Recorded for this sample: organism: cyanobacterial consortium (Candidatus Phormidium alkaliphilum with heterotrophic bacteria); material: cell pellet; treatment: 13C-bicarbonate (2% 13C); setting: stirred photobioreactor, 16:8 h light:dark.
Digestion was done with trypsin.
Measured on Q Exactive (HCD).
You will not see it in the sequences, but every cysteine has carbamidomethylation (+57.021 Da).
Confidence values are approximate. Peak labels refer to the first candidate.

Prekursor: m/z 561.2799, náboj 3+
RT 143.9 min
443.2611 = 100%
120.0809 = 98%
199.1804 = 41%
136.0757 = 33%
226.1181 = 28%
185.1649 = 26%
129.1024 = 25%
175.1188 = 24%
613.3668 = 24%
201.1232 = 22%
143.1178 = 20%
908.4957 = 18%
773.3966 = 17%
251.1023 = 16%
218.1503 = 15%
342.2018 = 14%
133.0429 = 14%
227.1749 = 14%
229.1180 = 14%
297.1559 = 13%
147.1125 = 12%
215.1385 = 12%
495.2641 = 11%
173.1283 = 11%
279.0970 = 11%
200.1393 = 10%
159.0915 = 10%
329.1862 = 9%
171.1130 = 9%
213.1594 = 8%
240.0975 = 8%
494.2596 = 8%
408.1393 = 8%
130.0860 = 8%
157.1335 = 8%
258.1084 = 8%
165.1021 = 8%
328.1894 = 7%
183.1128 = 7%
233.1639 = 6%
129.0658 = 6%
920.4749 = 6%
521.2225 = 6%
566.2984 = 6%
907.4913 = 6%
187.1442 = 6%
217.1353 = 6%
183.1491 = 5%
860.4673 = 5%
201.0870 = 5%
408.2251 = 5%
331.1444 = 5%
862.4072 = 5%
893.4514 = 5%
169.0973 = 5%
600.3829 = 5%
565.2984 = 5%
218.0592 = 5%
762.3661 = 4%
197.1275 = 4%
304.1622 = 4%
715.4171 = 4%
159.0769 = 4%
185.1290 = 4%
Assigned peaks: 120.08 imm. F, 129.10 y1-18, 130.09 y1-17, 133.04 imm. C(cam), 136.08 imm. Y, 143.12 GI-28 internal, 147.11 y1, 171.11 GI internal, 199.18 a2, 200.14 y2-18, 201.12 y2-17, 218.06 CG internal, 218.15 y2, 226.12 PQ internal, 227.17 b2, 229.12 ID internal, 240.10 EQ-18 internal, 251.10 DY-28 internal, 258.11 EQ internal, 279.10 DY internal, 297.16 PQA internal, 331.14 CGI internal, 342.20 b3, 408.14 DYE internal, 443.26 y4, 521.22 IDYE internal, 613.37 y6, 762.37 b6, 773.40 y7
Match: LIDYEQFCGIPQAK
Match confidence: 0.99
Modified residues: only the fixed ones
Elemental formula: C76H116N18O23S
Error: -0.2 ppm
Share of listed intensity explained: 69%
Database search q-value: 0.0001
Observed mass: 1680.818 Da
Residues the ladder does not order: Y4-Q6, G9-I10, P11-Q12